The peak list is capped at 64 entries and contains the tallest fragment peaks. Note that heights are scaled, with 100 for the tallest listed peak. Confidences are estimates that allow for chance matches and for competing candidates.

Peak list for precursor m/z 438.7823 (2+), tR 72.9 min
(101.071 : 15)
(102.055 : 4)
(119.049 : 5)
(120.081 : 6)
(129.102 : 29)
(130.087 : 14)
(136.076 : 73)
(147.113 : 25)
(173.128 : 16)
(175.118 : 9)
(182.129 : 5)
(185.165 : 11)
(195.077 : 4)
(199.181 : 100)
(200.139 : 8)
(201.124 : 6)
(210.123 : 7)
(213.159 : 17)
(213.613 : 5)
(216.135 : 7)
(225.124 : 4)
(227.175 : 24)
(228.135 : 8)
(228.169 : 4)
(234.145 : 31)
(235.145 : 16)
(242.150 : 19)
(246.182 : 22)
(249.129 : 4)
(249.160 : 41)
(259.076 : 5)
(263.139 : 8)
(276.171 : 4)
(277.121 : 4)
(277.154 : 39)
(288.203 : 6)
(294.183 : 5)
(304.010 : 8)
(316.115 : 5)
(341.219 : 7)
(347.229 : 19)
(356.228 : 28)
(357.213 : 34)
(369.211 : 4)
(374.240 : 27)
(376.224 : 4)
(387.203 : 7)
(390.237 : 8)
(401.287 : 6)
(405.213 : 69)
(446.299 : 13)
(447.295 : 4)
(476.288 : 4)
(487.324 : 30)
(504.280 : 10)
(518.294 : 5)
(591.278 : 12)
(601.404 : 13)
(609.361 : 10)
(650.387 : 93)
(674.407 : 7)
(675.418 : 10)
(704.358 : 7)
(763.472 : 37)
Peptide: ILYIQVK (0.99)
Modifications: none
Molecular formula: C43H73N9O10
Intensity explained: 71%
Backbone bonds with an ion: 6 of 6
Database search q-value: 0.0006
Residues the ladder does not order: none
Interpreted peaks:
(101.071 : 15) [immonium Q]
(102.055 : 4) [none]
(119.049 : 5) [none]
(120.081 : 6) [none]
(129.102 : 29) [y1-H2O]
(130.087 : 14) [y1-NH3]
(136.076 : 73) [immonium Y]
(147.113 : 25) [y1]
(173.128 : 16) [none]
(175.118 : 9) [none]
(182.129 : 5) [none]
(185.165 : 11) [none]
(195.077 : 4) [none]
(199.181 : 100) [a2]
(200.139 : 8) [int QV-CO]
(201.124 : 6) [none]
(210.123 : 7) [none]
(213.159 : 17) [none]
(213.613 : 5) [none]
(216.135 : 7) [none]
(225.124 : 4) [none]
(227.175 : 24) [b2]
(228.135 : 8) [int QV]
(228.169 : 4) [y2-H2O]
(234.145 : 31) [none]
(235.145 : 16) [none]
(242.150 : 19) [int IQ]
(246.182 : 22) [y2]
(249.129 : 4) [none]
(249.160 : 41) [int LY-CO]
(259.076 : 5) [none]
(263.139 : 8) [none]
(276.171 : 4) [none]
(277.121 : 4) [none]
(277.154 : 39) [int LY]
(288.203 : 6) [none]
(294.183 : 5) [none]
(304.010 : 8) [none]
(316.115 : 5) [none]
(341.219 : 7) [int IQV]
(347.229 : 19) [none]
(356.228 : 28) [y3-H2O]
(357.213 : 34) [y3-NH3]
(369.211 : 4) [none]
(374.240 : 27) [y3]
(376.224 : 4) [none]
(387.203 : 7) [none]
(390.237 : 8) [b3]
(401.287 : 6) [none]
(405.213 : 69) [int YIQ]
(446.299 : 13) [none]
(447.295 : 4) [none]
(476.288 : 4) [none]
(487.324 : 30) [y4]
(504.280 : 10) [int YIQV]
(518.294 : 5) [int LYIQ]
(591.278 : 12) [none]
(601.404 : 13) [none]
(609.361 : 10) [none]
(650.387 : 93) [y5]
(674.407 : 7) [none]
(675.418 : 10) [none]
(704.358 : 7) [none]
(763.472 : 37) [y6]

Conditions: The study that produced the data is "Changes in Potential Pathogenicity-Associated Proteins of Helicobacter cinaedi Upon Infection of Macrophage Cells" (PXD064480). The origin of the sample is Helicobacter cinaedi CCUG 18818 = ATCC BAA-847. Recorded for this sample: strain: ATCC BAA-847. The proteins underwent trypsin digestion. Run on Q Exactive HF.